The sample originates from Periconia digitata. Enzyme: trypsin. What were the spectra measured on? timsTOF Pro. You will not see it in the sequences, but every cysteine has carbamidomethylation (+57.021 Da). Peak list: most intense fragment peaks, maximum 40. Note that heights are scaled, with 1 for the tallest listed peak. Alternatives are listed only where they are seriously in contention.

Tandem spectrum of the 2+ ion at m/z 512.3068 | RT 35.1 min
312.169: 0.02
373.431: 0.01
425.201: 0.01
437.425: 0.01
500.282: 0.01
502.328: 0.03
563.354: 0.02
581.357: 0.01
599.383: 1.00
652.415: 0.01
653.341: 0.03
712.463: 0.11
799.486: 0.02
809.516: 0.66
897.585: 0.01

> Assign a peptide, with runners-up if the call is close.
DVPLPTILR (99%)

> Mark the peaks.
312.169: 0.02 [none]
373.431: 0.01 [none]
425.201: 0.01 [none]
437.425: 0.01 [none]
500.282: 0.01 [none]
502.328: 0.03 [y4]
563.354: 0.02 [none]
581.357: 0.01 [none]
599.383: 1.00 [y5]
652.415: 0.01 [none]
653.341: 0.03 [none]
712.463: 0.11 [y6]
799.486: 0.02 [none]
809.516: 0.66 [y7]
897.585: 0.01 [none]

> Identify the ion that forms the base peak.
m/z: 599.383 | Ion: y5 | Description: the last 5 residues (PTILR), charge 1+

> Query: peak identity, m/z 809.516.
The annotation at m/z 809.516 is y7, which stands for the last 7 residues (PLPTILR), charge 1+.